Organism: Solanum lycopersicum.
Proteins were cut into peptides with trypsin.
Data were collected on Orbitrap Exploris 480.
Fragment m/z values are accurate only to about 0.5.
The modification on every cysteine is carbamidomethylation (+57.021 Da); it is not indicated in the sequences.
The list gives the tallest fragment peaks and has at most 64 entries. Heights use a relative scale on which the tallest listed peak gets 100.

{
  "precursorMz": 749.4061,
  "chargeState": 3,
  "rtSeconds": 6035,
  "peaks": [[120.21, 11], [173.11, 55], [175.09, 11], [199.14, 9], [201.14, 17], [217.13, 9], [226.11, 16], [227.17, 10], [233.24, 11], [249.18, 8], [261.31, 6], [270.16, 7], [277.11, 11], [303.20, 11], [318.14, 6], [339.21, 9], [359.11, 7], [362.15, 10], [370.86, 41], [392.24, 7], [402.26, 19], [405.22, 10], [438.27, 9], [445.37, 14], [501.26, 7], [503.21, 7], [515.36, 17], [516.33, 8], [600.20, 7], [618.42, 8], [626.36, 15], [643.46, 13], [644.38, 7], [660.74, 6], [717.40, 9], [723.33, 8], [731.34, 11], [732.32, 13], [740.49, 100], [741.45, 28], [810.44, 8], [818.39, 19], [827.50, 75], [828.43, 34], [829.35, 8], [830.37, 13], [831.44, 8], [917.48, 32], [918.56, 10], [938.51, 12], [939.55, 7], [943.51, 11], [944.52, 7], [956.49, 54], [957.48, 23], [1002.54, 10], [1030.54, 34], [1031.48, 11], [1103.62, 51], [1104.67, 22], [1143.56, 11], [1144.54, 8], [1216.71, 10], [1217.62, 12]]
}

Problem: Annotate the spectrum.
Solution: {"175.09": "y1+ +R", "303.20": "y2+ +Q", "402.26": "y3+ +V", "515.36": "y4+ +L", "643.46": "y5+ +Q", "740.49": "y6+ +P", "370.86": "y6++", "827.50": "y7+ +S", "956.49": "y8+ +E", "1103.62": "y9+ +F", "1216.71": "y10+ +L", "201.14": "b2+ +SI", "818.39": "b8+", "917.48": "b9+ +V", "1030.54": "b10+ +L", "1143.56": "b11+ +L", "626.36": "y5-NH3+", "723.33": "y6-NH3+", "810.44": "y7-NH3+", "938.51": "y8-H2O+", "270.16": "b3-H2O+", "501.26": "b5-NH3+", "173.11": "a2+", "120.21": "immonium F", "516.33": "y4+ 13C", "644.38": "y5+ 13C", "741.45": "y6+ 13C", "828.43": "y7+ 13C", "918.56": "b9+ 13C", "957.48": "y8+ 13C", "1031.48": "b10+ 13C", "1104.67": "y9+ 13C", "1144.54": "b11+ 13C"}

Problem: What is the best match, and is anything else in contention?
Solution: SISETGKDVLLFESPQLVQR [near certain]